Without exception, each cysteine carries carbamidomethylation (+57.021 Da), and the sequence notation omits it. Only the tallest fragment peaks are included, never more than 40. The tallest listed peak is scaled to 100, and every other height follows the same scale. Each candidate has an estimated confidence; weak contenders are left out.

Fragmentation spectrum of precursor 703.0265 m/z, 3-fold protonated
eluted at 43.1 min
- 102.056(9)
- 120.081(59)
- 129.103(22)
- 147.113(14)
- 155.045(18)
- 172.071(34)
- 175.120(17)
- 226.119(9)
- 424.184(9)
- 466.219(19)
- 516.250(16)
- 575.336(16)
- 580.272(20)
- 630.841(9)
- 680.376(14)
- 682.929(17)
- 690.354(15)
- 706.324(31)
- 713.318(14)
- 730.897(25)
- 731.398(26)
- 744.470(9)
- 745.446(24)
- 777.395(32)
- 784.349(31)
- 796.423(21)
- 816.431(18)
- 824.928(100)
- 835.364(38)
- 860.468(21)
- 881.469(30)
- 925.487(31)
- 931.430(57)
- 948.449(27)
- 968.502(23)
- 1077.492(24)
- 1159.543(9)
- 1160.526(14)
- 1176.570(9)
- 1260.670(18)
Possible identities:
- GNSSLGMTVSANKDGLGMIVR (confidence 99%)
Monoisotopic mass: 2106.0562 Da | Explained intensity: 45% | Organism: Homo sapiens | Measured neutral mass: 2106.058 Da | Order not fixed by the main ion series: G1-N2, S10-K13, G15-L16, G17-V20
Peak labels: 824.928 -> y(16) 2+ | 172.071 -> b(2) | 881.469 -> y(17) 2+ | 731.398 -> y(14) 2+ isotope | 730.897 -> y(14) 2+ | 745.446 -> y(7) | 968.502 -> y(19) 2+ | 860.468 -> y(8) | 796.423 -> y(15) 2+ | 155.045 -> b(2)-NH3 | 1260.670 -> y(12) | 816.431 -> y(16)-NH3 2+ | 175.120 -> y(1) | 516.250 -> b(6) | 575.336 -> y(5) | 680.376 -> y(13) 2+ | 630.841 -> y(12) 2+

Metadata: The analysed material came from Homo sapiens. Sample details: strain: HEK293T; medium: DMEM with 10% fetal calf serum and 2 mM glutamine; method: Q Exactive, HCD, label-free. The proteins underwent trypsin digestion. MS2 fragmentation method: HCD.